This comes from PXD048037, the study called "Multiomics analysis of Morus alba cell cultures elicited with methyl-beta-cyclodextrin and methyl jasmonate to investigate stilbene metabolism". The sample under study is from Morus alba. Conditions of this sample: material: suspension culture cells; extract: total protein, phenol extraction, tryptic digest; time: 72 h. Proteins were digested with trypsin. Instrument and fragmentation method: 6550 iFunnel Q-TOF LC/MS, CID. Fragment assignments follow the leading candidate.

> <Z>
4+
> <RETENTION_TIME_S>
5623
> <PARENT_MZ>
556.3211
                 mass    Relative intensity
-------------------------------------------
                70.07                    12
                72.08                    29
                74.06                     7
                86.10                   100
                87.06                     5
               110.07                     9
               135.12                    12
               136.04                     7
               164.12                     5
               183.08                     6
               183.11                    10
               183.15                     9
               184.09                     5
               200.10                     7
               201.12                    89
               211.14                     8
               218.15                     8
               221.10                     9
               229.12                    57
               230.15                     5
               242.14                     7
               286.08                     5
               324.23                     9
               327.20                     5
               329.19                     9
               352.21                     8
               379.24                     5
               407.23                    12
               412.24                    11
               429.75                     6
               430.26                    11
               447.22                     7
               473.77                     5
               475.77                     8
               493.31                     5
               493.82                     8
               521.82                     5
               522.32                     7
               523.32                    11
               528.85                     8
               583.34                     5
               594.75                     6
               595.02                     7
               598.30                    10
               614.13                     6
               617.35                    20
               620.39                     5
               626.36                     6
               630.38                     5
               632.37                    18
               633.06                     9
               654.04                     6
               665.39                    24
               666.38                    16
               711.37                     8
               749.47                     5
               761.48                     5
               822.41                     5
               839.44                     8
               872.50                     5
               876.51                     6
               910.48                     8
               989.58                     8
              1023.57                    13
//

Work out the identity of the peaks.
74.06 -> y1²⁺; 218.15 -> y2; 598.30 -> y5; 200.10 -> y5³⁺; 711.37 -> y6; 839.44 -> y7; 910.48 -> y8; 1023.57 -> y9; 617.35 -> y11²⁺; 632.37 -> y18³⁺; 665.39 -> y19³⁺; 229.12 -> b2; 876.51 -> b9; 989.58 -> b10; 822.41 -> y7-NH3; 447.22 -> y8-NH3²⁺; 201.12 -> a2; 211.14 -> int(IP); 523.32 -> int(PLLAQ); 70.07 -> imm. P; 72.08 -> imm. V; 86.10 -> imm. L/I; 87.06 -> imm. N; 110.07 -> imm. H

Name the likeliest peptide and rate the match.
DLVLGHGALIPLLAQLNEHAK - 99%

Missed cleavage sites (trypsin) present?
The peptide contains none.